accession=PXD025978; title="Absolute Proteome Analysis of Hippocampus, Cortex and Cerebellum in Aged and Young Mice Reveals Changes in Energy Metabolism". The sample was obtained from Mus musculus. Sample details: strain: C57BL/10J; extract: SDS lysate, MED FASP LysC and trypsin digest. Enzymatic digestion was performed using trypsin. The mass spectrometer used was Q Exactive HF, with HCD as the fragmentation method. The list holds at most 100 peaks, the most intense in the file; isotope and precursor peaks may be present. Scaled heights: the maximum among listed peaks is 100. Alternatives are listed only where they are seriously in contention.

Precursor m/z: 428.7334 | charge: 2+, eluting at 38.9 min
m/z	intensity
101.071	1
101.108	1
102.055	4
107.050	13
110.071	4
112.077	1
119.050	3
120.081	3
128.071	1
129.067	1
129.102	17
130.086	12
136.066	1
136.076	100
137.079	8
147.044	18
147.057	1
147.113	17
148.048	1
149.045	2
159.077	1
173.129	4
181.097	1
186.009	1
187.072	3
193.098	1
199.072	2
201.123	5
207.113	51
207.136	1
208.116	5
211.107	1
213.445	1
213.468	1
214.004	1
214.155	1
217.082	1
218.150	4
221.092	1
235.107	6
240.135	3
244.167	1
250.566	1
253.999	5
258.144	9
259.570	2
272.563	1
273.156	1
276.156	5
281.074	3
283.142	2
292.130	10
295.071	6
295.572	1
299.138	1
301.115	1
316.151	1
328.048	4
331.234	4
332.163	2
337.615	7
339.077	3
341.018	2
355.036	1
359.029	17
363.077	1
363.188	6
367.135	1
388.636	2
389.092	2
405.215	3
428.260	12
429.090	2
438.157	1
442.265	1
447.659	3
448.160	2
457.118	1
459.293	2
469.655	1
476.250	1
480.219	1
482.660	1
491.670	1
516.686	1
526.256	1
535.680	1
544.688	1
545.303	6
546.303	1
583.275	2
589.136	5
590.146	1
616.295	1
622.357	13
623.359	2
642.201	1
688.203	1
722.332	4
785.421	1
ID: AYYQLAK 0.99
Modifications: none
Error: +3.7 ppm
Protein match: DnaJ homolog subfamily A member 3, mitochondrial (Dnaja3, Q99M87)
Measured neutral mass: 855.452 Da
Order taken from the database: none
Peak identities:
| m/z | ion |
|---|---|
| 101.071 | imm Q |
| 101.108 | imm K |
| 129.102 | y1-H2O |
| 130.086 | y1-NH3 |
| 136.076 | imm Y |
| 137.079 | imm Y M+1 |
| 147.113 | y1 |
| 201.123 | y2-NH3 |
| 207.113 | a2 |
| 208.116 | a2 M+1 |
| 218.150 | y2 |
| 235.107 | b2 |
| 292.130 | YQ internal |
| 331.234 | y3 |
| 405.215 | YQL internal |
| 442.265 | y4-NH3 |
| 459.293 | y4 |
| 476.250 | YQLA internal |
| 622.357 | y5 |
| 623.359 | y5 M+1 |
| 785.421 | y6 |